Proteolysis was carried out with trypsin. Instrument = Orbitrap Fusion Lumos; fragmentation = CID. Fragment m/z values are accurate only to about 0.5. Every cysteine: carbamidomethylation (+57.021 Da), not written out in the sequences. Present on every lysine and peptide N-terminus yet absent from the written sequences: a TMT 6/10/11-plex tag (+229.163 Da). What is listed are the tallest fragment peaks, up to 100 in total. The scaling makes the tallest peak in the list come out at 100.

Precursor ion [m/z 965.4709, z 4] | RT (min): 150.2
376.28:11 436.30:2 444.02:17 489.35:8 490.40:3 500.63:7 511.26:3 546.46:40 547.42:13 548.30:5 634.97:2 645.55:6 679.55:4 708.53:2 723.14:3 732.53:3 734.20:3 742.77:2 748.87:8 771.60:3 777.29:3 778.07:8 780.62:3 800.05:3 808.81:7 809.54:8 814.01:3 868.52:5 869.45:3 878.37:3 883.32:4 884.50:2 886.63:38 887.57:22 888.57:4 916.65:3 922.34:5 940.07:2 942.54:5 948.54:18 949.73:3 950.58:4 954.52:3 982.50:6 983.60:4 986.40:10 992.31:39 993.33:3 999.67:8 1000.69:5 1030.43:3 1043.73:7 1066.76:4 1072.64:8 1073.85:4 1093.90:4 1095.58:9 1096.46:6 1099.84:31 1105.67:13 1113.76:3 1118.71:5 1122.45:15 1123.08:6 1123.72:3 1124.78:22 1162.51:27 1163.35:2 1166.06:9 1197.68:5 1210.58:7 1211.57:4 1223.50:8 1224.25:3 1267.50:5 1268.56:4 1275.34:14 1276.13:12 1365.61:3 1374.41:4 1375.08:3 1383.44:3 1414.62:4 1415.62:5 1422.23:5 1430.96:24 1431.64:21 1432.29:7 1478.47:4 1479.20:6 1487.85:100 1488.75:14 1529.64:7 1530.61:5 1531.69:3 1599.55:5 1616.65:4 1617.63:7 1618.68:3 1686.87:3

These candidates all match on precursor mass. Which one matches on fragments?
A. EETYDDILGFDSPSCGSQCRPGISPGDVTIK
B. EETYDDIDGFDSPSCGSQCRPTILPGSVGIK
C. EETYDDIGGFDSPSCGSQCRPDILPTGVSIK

B - EETYDDIDGFDSPSCGSQCRPTILPGSVGIK. Series b and y, matched ions: 13 for A, 33 for B and 10 for C.

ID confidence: 99%
Peaks accounted for:
376.28  y1
444.02  y7^2
489.35  y2
490.40  y2 13C
546.46  y3
547.42  y3 13C
645.55  y4
732.53  y5
748.87  y19^3
886.63  y7
887.57  y7 13C
982.50  b6
983.60  b6 13C
999.67  y8
1000.69  y8 13C
1095.58  b7
1096.46  b7 13C
1122.45  y19^2
1124.78  y29^3
1166.06  y20^2
1210.58  b8
1211.57  b8 13C
1267.50  b9
1268.56  b9 13C
1275.34  b20^2
1414.62  b10
1415.62  b10 13C
1430.96  b23^2 or y25-17^2
1529.64  b11
1530.61  b11 13C
1616.65  b12